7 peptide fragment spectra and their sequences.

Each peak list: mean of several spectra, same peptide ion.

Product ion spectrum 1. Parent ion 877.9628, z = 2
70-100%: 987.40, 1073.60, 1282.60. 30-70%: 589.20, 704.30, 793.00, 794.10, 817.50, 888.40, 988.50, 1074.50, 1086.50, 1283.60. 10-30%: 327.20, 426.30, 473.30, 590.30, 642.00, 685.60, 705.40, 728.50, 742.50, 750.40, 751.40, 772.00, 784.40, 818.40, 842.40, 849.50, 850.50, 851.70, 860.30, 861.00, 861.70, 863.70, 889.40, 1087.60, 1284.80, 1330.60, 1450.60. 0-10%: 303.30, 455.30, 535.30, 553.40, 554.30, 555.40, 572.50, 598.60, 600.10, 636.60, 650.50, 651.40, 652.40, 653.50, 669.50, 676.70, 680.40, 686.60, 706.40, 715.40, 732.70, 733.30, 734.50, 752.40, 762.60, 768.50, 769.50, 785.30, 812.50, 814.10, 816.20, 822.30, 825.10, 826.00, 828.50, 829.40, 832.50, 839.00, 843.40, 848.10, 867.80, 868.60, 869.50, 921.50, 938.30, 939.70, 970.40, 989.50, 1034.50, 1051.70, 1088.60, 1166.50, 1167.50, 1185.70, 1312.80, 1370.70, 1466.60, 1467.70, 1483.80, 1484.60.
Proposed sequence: AVTNSPVVVALDYHNR (99%)
Elemental formula: C77H123N23O24
Matched intensity: 55%
Ion assignments: 426.30 y3 | 455.30 b5-H2O | 473.30 b5 | 589.20 y4 | 590.30 y4 iso1 | 642.00 y11^2 | 651.40 b7-H2O | 685.60 y12^2 | 704.30 y5 | 705.40 y5 iso1 | 742.50 y13^2 | 750.40 b8-H2O | 751.40 b8-NH3 | 752.40 b8-NH3 iso1 | 768.50 b8 | 769.50 b8 iso1 | 793.00 y14^2 | 817.50 y6 | 818.40 y6 iso1 | 842.40 y15^2 | 849.50 b9-H2O | 850.50 b9-NH3 | 888.40 y7 | 889.40 y7 iso1 | 921.50 b10-NH3 | 970.40 y8-NH3 | 987.40 y8 | 988.50 y8 iso1 | 1034.50 b11-NH3 | 1051.70 b11 | 1086.50 y9 | 1087.60 y9 iso1 | 1166.50 b12 | 1185.70 y10 | 1282.60 y11 | 1283.60 y11 iso1 | 1483.80 y13

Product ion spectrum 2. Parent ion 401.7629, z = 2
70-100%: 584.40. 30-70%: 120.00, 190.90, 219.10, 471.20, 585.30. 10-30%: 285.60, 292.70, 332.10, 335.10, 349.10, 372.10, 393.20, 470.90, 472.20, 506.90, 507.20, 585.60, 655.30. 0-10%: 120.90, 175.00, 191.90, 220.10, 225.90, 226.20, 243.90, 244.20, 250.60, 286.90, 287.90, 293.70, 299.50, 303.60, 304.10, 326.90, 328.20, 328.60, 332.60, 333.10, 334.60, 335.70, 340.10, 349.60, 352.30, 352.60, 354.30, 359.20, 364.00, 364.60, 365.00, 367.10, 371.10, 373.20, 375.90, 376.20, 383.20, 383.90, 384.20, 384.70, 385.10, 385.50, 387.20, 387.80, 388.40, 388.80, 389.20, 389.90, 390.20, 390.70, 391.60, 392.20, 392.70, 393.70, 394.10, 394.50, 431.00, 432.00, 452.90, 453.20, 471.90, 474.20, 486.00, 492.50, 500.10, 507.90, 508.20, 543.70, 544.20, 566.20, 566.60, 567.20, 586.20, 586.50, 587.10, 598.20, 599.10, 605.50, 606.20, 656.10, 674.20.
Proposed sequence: FALVKPK (99%)
Elemental formula: C40H67N9O8
Matched intensity: 40%
Ion assignments: 190.90 a2 | 219.10 b2 | 244.20 y2 | 292.70 y5^2 | 304.10 a3 | 332.10 b3 | 372.10 y3 | 373.20 y3 iso1 | 392.70 precursor-H2O^2 | 471.20 y4 | 584.40 y5 | 585.30 y5 iso1 | 655.30 y6

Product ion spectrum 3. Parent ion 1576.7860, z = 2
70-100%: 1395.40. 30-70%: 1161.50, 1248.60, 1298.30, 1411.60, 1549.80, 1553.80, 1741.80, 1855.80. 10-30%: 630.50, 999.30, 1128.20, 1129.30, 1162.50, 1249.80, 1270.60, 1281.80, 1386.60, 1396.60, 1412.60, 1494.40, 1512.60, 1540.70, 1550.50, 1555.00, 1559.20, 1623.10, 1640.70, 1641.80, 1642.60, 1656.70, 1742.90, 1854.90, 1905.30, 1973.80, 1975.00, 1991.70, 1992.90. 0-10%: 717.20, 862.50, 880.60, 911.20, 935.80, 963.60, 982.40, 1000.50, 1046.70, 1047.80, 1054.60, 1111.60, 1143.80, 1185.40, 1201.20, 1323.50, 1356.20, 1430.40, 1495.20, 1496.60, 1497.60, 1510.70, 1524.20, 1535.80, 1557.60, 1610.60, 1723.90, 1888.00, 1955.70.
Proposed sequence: FTDAQGNQHEGIITSGTFSPTLGYSIALAR (90%)
Elemental formula: C139H214N38O46
Matched intensity: 68%
Ion assignments: 630.50 y6 | 717.20 b7-NH3 | 963.60 y9 | 982.40 b9-NH3 | 999.30 b9 | 1128.20 b10 | 1129.30 b10 iso1 | 1161.50 y11 | 1162.50 y11 iso1 | 1185.40 b11 | 1201.20 y23-H2O^2 | 1248.60 y12 | 1270.60 a12 | 1298.30 b12 | 1395.40 y27^2 or y13 | 1411.60 b13 | 1412.60 b13 iso1 | 1494.40 y29-H2O^2 or b14-H2O | 1496.60 y14 | 1497.60 y14 iso1 | 1512.60 b14 | 1535.80 y15-H2O | 1553.80 y15 | 1555.00 y15 iso1 | 1640.70 y16 | 1641.80 y16 iso1 | 1656.70 b16 | 1723.90 y17-H2O | 1741.80 y17 | 1742.90 y17 iso1 | 1854.90 y18 | 1855.80 y18 iso1 | 1973.80 b19-H2O | 1975.00 b19-H2O iso1 | 1991.70 b19

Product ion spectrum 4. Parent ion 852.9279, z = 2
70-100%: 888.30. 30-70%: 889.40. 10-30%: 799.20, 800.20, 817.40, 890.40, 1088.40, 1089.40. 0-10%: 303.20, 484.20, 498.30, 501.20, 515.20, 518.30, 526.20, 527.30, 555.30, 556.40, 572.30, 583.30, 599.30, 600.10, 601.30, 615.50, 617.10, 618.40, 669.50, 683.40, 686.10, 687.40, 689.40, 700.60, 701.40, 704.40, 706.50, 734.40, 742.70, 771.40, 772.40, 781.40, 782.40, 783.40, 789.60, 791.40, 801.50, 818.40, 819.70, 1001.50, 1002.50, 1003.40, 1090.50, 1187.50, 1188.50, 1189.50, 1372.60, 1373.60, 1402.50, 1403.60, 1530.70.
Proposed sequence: FGQGQVSLPGGC[Carbamidomethyl]TIGAR (99%)
Elemental formula: C72H117N23O23S
Matched intensity: 77%
Ion assignments: 599.30 b6-H2O | 600.10 b6-NH3 | 617.10 b6 | 686.10 b7-H2O | 791.40 y8 | 799.20 b8-H2O | 800.20 b8-H2O iso1 | 817.40 b8 | 818.40 b8 iso1 | 888.30 y9 | 889.40 y9 iso1 | 1001.50 y10 | 1002.50 y10 iso1 | 1088.40 y11 | 1089.40 y11 iso1 | 1187.50 y12 | 1372.60 y14 | 1373.60 y14 iso1

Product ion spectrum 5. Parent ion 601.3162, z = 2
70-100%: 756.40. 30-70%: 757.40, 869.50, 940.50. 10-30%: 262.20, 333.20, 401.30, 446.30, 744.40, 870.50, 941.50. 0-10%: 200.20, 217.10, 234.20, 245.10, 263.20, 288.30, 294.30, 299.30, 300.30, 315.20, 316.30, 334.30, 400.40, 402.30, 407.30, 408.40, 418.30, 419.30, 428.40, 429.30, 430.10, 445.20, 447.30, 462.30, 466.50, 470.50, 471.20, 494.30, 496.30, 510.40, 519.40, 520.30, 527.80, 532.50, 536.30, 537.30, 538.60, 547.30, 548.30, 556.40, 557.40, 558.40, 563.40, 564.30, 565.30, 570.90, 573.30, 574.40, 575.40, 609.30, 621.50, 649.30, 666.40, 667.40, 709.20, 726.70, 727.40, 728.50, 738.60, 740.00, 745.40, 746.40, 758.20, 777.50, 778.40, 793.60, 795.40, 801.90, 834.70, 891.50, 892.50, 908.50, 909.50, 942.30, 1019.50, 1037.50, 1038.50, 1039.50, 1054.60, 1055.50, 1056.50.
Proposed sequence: FNALYGEIFK (99%)
Elemental formula: C59H84N12O15
Matched intensity: 73%
Ion assignments: 245.10 b2-NH3 | 262.20 b2 | 294.30 y2 | 315.20 b3-H2O | 333.20 b3 | 407.30 y3 | 408.40 y3 iso1 | 418.30 a4 | 428.40 b4-H2O | 429.30 b4-NH3 | 430.10 b4-NH3 iso1 | 446.30 b4 | 447.30 b4 iso1 | 536.30 y4 | 537.30 y4 iso1 | 609.30 b5 | 756.40 y6 | 757.40 y6 iso1 | 778.40 b7-NH3 | 869.50 y7 | 870.50 y7 iso1 | 891.50 b8-NH3 | 892.50 b8-NH3 iso1 | 908.50 b8 | 909.50 b8 iso1 | 940.50 y8 | 941.50 y8 iso1 | 1038.50 b9-NH3 | 1039.50 b9-NH3 iso1 | 1054.60 y9 | 1055.50 b9 | 1056.50 b9 iso1

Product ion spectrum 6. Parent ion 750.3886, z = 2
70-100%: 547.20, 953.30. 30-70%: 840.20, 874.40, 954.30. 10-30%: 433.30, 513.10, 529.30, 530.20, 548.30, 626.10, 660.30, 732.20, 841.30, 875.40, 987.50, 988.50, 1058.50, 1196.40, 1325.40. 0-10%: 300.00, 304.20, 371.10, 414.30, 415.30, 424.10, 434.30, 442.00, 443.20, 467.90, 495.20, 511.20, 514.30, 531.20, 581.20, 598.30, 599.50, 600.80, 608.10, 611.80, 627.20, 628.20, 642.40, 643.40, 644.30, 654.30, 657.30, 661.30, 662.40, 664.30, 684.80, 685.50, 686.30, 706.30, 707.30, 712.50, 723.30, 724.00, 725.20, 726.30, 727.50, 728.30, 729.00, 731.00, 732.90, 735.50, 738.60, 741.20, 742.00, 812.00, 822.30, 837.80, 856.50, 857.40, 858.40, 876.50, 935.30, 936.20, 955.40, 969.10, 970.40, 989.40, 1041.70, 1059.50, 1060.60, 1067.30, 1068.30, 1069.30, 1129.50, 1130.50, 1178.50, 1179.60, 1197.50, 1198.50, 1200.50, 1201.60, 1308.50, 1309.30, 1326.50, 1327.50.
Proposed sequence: DAIAAAIDVLNEER (99%)
Elemental formula: C63H106N18O24
Matched intensity: 75%
Ion assignments: 300.00 b3 | 304.20 y2 | 371.10 b4 | 424.10 b5-H2O | 433.30 y3 | 434.30 y3 iso1 | 442.00 b5 | 495.20 b6-H2O | 513.10 b6 | 530.20 y4-NH3 or y9^2 | 547.20 y4 | 548.30 y4 iso1 | 626.10 b7 | 627.20 b7 iso1 | 660.30 y5 | 661.30 y5 iso1 | 723.30 b8-H2O | 822.30 b9-H2O | 840.20 b9 | 841.30 b9 iso1 | 874.40 y7 | 875.40 y7 iso1 | 953.30 b10 | 954.30 b10 iso1 | 970.40 y8-NH3 | 987.50 y8 | 988.50 y8 iso1 | 1058.50 y9 | 1059.50 y9 iso1 | 1067.30 b11 | 1068.30 b11 iso1 | 1129.50 y10 | 1130.50 y10 iso1 | 1178.50 b12-H2O | 1196.40 b12 | 1197.50 b12 iso1 | 1200.50 y11 | 1201.60 y11 iso1 | 1308.50 b13-NH3 | 1309.30 b13-NH3 iso1 | 1325.40 b13 | 1326.50 b13 iso1

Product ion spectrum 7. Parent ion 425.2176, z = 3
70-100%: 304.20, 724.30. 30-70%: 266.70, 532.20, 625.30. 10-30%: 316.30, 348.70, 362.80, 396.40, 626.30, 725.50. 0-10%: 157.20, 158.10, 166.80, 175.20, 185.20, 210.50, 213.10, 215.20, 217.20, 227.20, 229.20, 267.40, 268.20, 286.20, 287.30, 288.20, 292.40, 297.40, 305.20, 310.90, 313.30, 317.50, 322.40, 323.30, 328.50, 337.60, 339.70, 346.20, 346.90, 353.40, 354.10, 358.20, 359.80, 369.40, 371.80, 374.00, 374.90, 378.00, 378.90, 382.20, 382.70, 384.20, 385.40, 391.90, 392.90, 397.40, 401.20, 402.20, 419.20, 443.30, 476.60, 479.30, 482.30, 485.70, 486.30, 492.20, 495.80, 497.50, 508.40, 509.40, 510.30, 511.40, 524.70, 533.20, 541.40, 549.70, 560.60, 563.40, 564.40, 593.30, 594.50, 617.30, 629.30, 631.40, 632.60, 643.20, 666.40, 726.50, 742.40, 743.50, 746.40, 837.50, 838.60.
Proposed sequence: EERLDVLDER (99%)
Elemental formula: C52H88N16O21
Matched intensity: 52%
Ion assignments: 175.20 y1 | 266.70 y4^2 | 286.20 y2-H2O | 304.20 y2 | 313.30 b5-H2O^2 | 316.30 y5^2 | 362.80 b6-H2O^2 | 371.80 b6^2 | 419.20 y3 | 485.70 b8^2 | 508.40 y8^2 | 510.30 b4-H2O | 511.40 b4-H2O iso1 | 532.20 y4 | 533.20 y4 iso1 | 625.30 b5-H2O | 626.30 b5-H2O iso1 | 631.40 y5 | 632.60 y5 iso1 | 742.40 b6 | 743.50 b6 iso1 | 837.50 b7-H2O

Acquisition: Organism(s): Escherichia coli. Fragmentation: CID. Fragment m/z values are accurate only to about 0.5.